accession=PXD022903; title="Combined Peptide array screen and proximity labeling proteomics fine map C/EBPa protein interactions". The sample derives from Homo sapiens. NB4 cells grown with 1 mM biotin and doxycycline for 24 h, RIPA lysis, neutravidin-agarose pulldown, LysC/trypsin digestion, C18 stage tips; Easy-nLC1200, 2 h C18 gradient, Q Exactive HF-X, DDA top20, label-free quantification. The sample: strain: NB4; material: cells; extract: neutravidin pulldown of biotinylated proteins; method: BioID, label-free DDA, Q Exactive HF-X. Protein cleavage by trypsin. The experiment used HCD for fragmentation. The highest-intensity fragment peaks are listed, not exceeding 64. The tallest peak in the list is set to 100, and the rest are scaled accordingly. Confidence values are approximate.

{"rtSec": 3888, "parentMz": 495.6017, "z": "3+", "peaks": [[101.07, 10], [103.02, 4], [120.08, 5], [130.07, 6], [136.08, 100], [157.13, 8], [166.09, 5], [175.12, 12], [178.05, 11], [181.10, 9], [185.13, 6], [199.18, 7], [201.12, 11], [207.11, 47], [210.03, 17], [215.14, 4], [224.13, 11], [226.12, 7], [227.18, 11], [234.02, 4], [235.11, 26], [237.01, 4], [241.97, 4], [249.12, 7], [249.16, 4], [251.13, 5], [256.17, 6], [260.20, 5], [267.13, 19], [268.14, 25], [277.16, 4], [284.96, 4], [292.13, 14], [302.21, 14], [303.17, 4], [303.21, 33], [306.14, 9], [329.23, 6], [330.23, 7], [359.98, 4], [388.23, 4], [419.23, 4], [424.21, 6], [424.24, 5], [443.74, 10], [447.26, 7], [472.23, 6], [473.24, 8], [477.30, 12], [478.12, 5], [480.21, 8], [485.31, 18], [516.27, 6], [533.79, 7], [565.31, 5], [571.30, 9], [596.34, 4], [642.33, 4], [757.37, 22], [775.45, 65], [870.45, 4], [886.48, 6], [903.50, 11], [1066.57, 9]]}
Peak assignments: {"175.12": "y1", "303.21": "y2", "565.31": "y4", "775.45": "y6", "388.23": "y6++", "903.50": "y7", "1066.57": "y8", "533.79": "y8++", "235.11": "b2", "306.14": "b3", "419.23": "b4", "886.48": "y7-NH3", "443.74": "y7-NH3++", "207.11": "a2", "157.13": "int AL-CO", "185.13": "int AL", "226.12": "int QP", "249.16": "int LY-CO", "256.17": "int AAL", "277.16": "int LY", "292.13": "int YQ", "473.24": "int PLFD", "101.07": "imm Q", "120.08": "imm F", "136.08": "imm Y"}
Candidates:
- YAALYQPLFDKR 0.99
Molecular formula: C71H105N17O18; Calculated monoisotopic mass: 1483.7823 Da; Explained intensity: 56%; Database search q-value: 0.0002; Species: Homo sapiens; Order taken from the database: Y1-A2, P7-L8, F9-D10